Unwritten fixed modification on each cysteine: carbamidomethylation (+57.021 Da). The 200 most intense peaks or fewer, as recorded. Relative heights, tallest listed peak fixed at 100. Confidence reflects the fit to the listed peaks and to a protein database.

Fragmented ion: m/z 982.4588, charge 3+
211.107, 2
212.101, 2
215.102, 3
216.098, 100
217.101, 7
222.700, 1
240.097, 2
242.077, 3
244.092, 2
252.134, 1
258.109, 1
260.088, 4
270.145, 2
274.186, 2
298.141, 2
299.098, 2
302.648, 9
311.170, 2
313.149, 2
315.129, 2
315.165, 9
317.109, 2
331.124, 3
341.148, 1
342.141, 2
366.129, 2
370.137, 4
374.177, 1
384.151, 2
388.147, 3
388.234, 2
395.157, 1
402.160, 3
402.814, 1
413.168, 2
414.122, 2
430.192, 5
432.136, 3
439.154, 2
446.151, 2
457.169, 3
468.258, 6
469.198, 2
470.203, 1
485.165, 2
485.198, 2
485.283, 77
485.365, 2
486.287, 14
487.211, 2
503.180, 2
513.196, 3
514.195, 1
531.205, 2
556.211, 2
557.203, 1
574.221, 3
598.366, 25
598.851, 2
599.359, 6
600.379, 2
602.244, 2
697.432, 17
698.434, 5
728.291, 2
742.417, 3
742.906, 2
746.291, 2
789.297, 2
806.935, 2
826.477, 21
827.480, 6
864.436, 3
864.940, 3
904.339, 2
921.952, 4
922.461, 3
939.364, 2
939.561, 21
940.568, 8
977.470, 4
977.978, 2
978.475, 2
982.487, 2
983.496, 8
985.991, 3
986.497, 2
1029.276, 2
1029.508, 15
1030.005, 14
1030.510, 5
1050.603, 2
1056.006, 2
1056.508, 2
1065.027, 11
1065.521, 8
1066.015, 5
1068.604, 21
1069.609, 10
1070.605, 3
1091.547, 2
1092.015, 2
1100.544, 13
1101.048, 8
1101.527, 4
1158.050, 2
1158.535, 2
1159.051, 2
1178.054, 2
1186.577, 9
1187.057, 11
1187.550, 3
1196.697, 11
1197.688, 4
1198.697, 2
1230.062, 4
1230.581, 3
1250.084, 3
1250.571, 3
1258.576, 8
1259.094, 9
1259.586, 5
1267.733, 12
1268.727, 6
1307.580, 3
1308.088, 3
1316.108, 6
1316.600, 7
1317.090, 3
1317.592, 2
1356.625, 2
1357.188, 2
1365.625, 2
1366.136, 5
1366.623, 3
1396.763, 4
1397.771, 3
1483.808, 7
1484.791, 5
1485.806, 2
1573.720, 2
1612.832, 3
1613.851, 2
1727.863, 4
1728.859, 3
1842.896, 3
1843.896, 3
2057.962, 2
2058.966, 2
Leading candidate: SQVN(deam)GSGDAASQDDESEAKELEVIPNVR - 0.99
Elemental formula: C119H193N35O52 | Mass error: +0.4 ppm | Cleavages seen: 25 of 27 | Observed mass: 2944.355 Da
Identified fragments:
- 212.101: int. PN
- 215.102: int. VN(deam)
- 216.098: b2
- 217.101: b2 M+1
- 242.077: int. N(deam)GS-H2O
- 244.092: int. QD
- 258.109: int. DAA
- 260.088: int. N(deam)GS
- 274.186: y2
- 298.141: b3-NH3
- 311.170: int. PNV
- 315.129: int. GDAA
- 315.165: b3
- 317.109: int. N(deam)GSG
- 331.124: int. SQD
- 388.234: y3
- 402.160: int. ASQD
- 413.168: b4-NH3
- 430.192: b4
- 446.151: int. SQDD
- 468.258: y4-NH3
- 469.198: b5-H2O
- 485.283: y4
- 486.287: y4 M+1
- 487.211: b5
- 598.366: y5
- 598.851: y10²⁺
- 697.432: y6
- 698.434: y6 M+1
- 728.291: b8-H2O
- 742.417: y13²⁺
- 746.291: b8
- 806.935: y14²⁺
- 826.477: y7
- 827.480: y7 M+1
- 864.436: y15²⁺
- 864.940: y15²⁺ M+1
- 921.952: y16²⁺
- 922.461: y16²⁺ M+1
- 939.364: b19²⁺
- 939.561: y8
- 940.568: y8 M+1
- 977.470: y17-NH3²⁺
- 977.978: y17-NH3²⁺ M+1
- 978.475: y17-NH3²⁺ M+2
- 985.991: y17²⁺
- 986.497: y17²⁺ M+1
- 1029.508: y18²⁺
- 1030.005: y18²⁺ M+1
- 1030.510: y18²⁺ M+2
- 1050.603: y9-H2O
- 1056.006: y19-H2O²⁺
- 1056.508: y19-H2O²⁺ M+1
- 1065.027: y19²⁺
- 1065.521: y19²⁺ M+1
- 1066.015: y19²⁺ M+2
- 1068.604: y9
- 1069.609: y9 M+1
- 1070.605: y9 M+2
- 1091.547: y20-H2O²⁺
- 1092.015: y20-NH3²⁺
- 1100.544: y20²⁺
- 1101.048: y20²⁺ M+1
- 1158.050: y21²⁺
- 1178.054: y22-NH3²⁺
- 1186.577: y22²⁺
- 1196.697: y10
- 1230.062: y23²⁺
- 1250.084: y24-NH3²⁺
- 1258.576: y24²⁺
- 1267.733: y11
- 1268.727: y11 M+1
- 1307.580: y25-NH3²⁺
- 1308.088: y25-NH3²⁺ M+1
- 1316.108: y25²⁺
- 1316.600: y25²⁺ M+1
- 1356.625: y26-H2O²⁺
- 1365.625: y26²⁺
- 1366.136: y26²⁺ M+1
- 1396.763: y12
- 1397.771: y12 M+1
- 1483.808: y13
- 1612.832: y14
- 1727.863: y15
- 1728.859: y15 M+1
- 1842.896: y16
- 1843.896: y16 M+1
- 2057.962: y18
- 2058.966: y18 M+1

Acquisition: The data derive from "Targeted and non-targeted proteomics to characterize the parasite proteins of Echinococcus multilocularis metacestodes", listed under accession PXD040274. The sample analysed here came from Echinococcus multilocularis. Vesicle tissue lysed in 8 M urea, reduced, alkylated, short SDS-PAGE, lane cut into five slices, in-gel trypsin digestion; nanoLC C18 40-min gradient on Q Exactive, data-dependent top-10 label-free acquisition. The sample was digested using trypsin. Fragmented using HCD.